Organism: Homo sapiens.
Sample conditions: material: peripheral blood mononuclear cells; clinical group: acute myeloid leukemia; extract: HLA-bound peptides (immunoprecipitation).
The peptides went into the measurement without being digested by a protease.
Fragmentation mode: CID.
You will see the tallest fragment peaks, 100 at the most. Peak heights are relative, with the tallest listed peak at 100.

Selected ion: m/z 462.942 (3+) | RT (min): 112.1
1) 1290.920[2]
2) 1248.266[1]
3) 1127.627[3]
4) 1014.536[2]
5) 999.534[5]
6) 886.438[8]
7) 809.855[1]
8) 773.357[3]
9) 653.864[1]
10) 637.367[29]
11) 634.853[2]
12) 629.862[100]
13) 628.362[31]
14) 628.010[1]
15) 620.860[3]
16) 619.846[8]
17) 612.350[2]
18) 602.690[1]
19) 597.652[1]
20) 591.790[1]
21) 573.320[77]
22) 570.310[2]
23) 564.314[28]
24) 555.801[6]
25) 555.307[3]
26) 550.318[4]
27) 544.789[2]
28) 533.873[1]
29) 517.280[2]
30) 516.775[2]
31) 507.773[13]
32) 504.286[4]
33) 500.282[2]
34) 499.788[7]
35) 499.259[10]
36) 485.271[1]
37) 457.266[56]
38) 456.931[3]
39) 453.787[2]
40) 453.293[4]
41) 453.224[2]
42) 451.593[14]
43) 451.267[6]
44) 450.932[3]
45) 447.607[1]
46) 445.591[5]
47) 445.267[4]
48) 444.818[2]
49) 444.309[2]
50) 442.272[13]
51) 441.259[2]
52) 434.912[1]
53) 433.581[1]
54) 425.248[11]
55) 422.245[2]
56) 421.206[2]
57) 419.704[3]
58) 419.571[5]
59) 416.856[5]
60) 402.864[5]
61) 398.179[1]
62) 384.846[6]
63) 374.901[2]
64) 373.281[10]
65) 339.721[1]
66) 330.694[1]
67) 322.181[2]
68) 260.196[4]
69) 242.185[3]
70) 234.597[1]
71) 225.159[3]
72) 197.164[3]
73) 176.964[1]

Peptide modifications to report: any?
None.

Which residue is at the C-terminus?
The residue is leucine or isoleucine (L/I).

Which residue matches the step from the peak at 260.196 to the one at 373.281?
The observed gap, 113.085, agrees with the residue mass of leucine or isoleucine (L/I), 113.084.

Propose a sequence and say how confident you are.
KLFDRPQELKL (prob. 99%)

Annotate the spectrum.
225.159 -> b(2)-NH3+ | 242.185 -> b(2)+ | 260.196 -> y(2)+ | 322.181 -> b(5)-NH3++ | 330.694 -> b(5)++ | 373.281 -> y(3)+ | 442.272 -> y(7)++ | 457.266 -> p-NH3+++ | 499.259 -> b(8)-NH3++ | 499.788 -> y(8)++ | 504.286 -> b(4)+ | 507.773 -> b(8)++ | 555.307 -> b(9)-H2O++ | 555.801 -> b(9)-NH3++ | 564.314 -> b(9)++ | 573.320 -> y(9)++ | 619.846 -> b(10)-NH3++ | 620.860 -> y(10)-H2O++ | 628.362 -> b(10)++ | 629.862 -> y(10)++ | 1014.536 -> b(8)+ | 1127.627 -> b(9)+

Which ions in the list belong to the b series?
b2, b4, b5, b8, b9 and b10.

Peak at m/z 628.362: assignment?
The signal at m/z 628.362 is annotated b(10)++: the first 10 residues (KLFDRPQELK), charge 2+.